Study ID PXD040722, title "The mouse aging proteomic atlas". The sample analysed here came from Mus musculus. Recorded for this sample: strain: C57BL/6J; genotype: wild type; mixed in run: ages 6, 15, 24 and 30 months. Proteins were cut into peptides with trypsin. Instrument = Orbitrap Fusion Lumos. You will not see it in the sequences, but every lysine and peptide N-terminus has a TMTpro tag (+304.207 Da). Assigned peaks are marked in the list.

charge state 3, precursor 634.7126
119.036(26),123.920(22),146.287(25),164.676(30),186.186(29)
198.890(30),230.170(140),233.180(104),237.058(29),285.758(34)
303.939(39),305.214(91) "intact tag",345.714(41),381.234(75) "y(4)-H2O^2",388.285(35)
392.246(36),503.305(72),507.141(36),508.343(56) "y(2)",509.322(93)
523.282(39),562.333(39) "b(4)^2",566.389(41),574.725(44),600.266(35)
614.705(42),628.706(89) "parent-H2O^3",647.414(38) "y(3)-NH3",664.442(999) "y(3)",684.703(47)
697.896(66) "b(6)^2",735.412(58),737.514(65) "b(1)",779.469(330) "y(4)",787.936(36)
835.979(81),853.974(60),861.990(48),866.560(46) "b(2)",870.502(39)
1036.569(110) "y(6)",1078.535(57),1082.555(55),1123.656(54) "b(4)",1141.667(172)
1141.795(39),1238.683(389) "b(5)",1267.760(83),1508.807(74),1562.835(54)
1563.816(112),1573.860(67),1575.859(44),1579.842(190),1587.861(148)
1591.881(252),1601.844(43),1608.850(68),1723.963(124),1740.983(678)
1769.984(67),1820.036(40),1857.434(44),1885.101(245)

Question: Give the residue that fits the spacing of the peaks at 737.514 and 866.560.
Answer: Observed 129.046, residue mass 129.043, matched to glutamate (E).

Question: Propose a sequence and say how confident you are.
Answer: KEQEDRGK (prob. 99%)

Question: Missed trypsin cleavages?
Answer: 2, located after K1 and R6.

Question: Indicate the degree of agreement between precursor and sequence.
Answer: Taking 634.7123 as the calculated m/z, the error equals +0.4 ppm.

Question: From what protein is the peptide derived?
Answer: Junctin (junctin, Q9EQ68), residues 42 to 49; it is shared, with other genes numbering 1.